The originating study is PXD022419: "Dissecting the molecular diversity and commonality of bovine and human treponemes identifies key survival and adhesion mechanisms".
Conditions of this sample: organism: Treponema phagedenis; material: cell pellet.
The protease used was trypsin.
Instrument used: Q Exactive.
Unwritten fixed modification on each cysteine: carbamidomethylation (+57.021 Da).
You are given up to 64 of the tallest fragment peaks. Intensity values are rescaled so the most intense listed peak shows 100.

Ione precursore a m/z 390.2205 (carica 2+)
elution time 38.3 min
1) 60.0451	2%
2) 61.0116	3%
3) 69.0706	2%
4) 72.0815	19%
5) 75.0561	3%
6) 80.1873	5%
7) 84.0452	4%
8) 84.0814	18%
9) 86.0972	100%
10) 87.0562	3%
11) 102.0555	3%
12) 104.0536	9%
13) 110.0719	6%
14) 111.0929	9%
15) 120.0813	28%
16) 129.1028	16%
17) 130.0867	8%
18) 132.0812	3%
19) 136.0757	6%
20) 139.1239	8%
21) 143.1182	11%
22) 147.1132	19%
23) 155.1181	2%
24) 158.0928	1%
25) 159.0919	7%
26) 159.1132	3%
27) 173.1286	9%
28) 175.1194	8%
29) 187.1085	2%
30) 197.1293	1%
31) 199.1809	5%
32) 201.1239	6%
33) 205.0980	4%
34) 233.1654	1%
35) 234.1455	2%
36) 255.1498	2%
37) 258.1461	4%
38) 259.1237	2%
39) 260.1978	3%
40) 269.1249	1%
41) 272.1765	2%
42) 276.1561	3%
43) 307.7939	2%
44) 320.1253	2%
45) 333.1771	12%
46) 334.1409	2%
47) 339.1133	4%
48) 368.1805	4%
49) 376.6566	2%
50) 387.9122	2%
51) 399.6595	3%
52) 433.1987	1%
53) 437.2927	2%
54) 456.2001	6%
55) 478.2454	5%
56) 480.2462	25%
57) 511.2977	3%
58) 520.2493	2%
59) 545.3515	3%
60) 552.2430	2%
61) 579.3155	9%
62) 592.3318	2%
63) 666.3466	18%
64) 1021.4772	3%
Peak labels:
- 60.0451: immonium S
- 72.0815: immonium V
- 84.0452: immonium E-H2O
- 84.0814: immonium K-NH3
- 86.0972: immonium L/I
- 102.0555: immonium E
- 120.0813: immonium F
- 129.1028: y1-H2O
- 130.0867: y1-NH3
- 147.1132: y1
- 159.1132: int SV-CO
- 173.1286: a2
- 187.1085: int SV
- 201.1239: b2
- 205.0980: int FG
- 258.1461: y2-H2O
- 276.1561: y2
- 333.1771: y3
- 334.1409: int FGE
- 480.2462: y4
- 579.3155: y5
- 666.3466: y6
Top candidate: LSVFGEK
Confidence: confident
Formula: C36H58N8O11 | Calculated monoisotopic mass: 778.4225 Da | Intensity explained: 67% | Protein: TIGR02677 family protein (FUT82_14665, A0A0B7GVF7) | Location: 424-430 | Neutral mass: 778.426 Da